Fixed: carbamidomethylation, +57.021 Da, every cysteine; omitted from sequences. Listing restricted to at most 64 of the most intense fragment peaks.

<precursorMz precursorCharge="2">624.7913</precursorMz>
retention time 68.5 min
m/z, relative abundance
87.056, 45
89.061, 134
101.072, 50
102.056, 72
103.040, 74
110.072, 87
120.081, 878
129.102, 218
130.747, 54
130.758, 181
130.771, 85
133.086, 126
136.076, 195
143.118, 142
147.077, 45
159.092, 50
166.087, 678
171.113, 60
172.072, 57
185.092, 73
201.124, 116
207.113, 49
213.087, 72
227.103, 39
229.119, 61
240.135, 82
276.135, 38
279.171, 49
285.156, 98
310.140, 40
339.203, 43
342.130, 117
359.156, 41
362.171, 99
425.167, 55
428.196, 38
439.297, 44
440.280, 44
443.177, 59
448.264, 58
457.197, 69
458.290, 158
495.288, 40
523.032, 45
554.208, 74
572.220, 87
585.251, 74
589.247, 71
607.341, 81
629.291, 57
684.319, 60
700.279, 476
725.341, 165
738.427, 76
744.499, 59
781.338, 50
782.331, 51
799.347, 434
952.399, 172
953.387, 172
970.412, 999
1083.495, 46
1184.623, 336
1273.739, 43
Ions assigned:
166.087	y(1) +F
279.171	y(2) +L
213.087	b(2) +DP
342.130	b(3) +E
443.177	b(4) +T
572.220	b(5) +E
700.279	b(6) +Q
799.347	b(7) +V
970.412	b(9) +NG
1083.495	b(10) +L
425.167	b(4)-H2O
554.208	b(5)-H2O
781.338	b(7)-H2O
952.399	b(9)-H2O
953.387	b(9)-NH3
185.092	a(2)
143.118	int(GL-CO)
171.113	int(GL)
172.072	int(NG)
227.103	int(PE)
285.156	int(NGL)
359.156	int(TEQ)
457.197	int(PETE)
585.251	int(PETEQ)
684.319	int(PETEQV)
87.056	immonium N
101.072	immonium Q
102.056	immonium E
120.081	immonium F
Leading candidate: DPETEQVNGLF - confident, 99%
Molecular formula: C54H81N13O21
Monoisotopic mass: 1247.5670 Da
Cleavages seen: 8 of 10
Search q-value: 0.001
Species: Homo sapiens
Precursor neutral mass: 1247.568 Da

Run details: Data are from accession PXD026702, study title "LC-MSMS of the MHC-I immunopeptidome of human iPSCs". Sample source (organism): Homo sapiens. Recorded for this sample: strain: Fibro-iPSC; material: cells; treatment: untreated; extract: MHC class I immunoprecipitation (W6/32). These are peptides measured without any protease digest. Which instrument? Q Exactive HF.